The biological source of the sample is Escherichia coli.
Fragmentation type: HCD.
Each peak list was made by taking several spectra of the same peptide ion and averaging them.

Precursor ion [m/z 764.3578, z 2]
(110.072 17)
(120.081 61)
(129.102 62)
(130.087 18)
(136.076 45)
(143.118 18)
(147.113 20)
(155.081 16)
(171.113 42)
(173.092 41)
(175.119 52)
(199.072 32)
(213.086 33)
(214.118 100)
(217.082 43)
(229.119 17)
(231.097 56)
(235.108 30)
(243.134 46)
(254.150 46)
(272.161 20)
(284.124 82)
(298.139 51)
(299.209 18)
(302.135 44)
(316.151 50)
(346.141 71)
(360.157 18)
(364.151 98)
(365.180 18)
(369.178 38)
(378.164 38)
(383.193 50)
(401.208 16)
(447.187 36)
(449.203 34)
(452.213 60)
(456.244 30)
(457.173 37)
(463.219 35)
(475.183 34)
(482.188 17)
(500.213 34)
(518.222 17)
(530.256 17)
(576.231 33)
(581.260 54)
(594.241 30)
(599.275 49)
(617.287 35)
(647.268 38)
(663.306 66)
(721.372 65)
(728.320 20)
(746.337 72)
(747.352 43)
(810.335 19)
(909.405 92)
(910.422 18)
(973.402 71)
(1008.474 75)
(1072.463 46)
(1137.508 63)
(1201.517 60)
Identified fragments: 175.119 = y1; 663.306 = y5; 810.335 = y6; 973.402 = y7; 1072.463 = y8; 1201.517 = y9; 214.118 = b3; 456.244 = b5; 530.256 = b10++; 746.337 = y6-CH4SO; 909.405 = y7-CH4SO; 1008.474 = y8-CH4SO; 1137.508 = y9-CH4SO; 110.072 = H immonium; 136.076 = Y immonium; 747.352 = y6-CH4SO 13C; 910.422 = y7-CH4SO 13C
Candidates:
#1 GGVLEVYM(ox)GHYMR (98%)
Modifications: oxidation on M8
Share of listed intensity explained: 33%
Bonds covered: 8 of 12
Order not shown by the fragments: G1-V3, G9-H10, Y11-M12